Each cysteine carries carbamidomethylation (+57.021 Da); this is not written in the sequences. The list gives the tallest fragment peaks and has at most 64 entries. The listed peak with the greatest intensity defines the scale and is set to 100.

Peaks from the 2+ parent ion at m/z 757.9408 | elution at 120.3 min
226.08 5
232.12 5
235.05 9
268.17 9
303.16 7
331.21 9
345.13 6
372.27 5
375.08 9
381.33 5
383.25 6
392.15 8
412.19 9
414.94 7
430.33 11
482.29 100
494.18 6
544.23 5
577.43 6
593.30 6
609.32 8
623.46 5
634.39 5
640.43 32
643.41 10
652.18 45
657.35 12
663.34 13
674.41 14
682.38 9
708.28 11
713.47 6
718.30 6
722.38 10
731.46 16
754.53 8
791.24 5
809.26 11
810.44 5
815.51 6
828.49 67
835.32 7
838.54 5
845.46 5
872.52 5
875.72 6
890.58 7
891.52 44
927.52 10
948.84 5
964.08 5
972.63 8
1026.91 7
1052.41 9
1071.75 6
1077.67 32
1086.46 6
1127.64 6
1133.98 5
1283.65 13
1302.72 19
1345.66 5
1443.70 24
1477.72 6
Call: IVPQWHNPIVVGR
Probability correct: 0.99
PTMs: none
Chemical formula: C71H111N21O16
Calculated mass: 1513.8518 Da
Intensity explained: 31%
Bond coverage: 9 of 12
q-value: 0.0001
Order not shown by the fragments: I1-V2, P3-Q4, G12-R13
Peaks accounted for: 232.12 is y2 | 331.21 is y3 | 430.33 is y4 | 640.43 is y6 | 754.53 is y7 | 891.52 is y8 | 1077.67 is y9 | 1302.72 is y11 | 652.18 is y11^2 | 972.63 is b8 | 1283.65 is b11 | 412.19 is y4-18 | 623.46 is y6-17

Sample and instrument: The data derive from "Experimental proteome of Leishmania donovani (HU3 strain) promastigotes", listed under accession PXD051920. The sample is from Leishmania donovani. Sample details: strain: HU3; material: promastigote cells; time: mid-logarithmic growth phase; medium: RPMI with 10% fetal bovine serum and hemin. The digest was prepared with trypsin. The peptides were measured on LTQ Orbitrap Velos. Fragments were measured at unit resolution, so match them within 0.5 m/z.